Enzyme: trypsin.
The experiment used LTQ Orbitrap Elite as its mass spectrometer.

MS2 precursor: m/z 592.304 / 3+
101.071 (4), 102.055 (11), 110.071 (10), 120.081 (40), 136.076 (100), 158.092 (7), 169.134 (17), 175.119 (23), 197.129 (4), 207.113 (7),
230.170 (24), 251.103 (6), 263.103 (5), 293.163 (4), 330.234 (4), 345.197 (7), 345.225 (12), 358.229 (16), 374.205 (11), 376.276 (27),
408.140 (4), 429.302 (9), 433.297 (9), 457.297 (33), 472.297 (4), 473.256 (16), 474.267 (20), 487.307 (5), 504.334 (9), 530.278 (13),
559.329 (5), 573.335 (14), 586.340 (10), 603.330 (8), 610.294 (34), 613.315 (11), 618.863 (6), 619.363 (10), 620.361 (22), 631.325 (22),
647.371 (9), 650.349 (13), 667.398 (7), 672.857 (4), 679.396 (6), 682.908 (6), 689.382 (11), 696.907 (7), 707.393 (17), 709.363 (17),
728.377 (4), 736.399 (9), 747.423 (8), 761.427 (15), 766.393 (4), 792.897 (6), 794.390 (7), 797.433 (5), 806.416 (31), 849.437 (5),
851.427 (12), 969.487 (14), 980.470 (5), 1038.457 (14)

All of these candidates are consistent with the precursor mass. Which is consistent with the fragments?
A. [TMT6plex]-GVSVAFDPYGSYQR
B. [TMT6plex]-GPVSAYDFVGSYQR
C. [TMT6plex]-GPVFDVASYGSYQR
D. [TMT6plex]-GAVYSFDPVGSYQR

Choice D ([TMT6plex]-GAVYSFDPVGSYQR).

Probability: 0.99
Marked peaks: 136.076 imm Y, 120.081 imm F, 610.294 y5, 457.297 b3, 806.416 y7, 230.170 tag ion, 175.119 y1, 620.361 b4, 169.134 internal PV-CO, 707.393 b5, 709.363 y6, 358.229 b2, 969.487 b7, 689.382 b5-H2O, 429.302 a3, 158.092 y1-NH3, 251.103 internal YS, 679.396 a5, 263.103 internal FD, 330.234 a2, 101.071 imm Q, 197.129 internal PV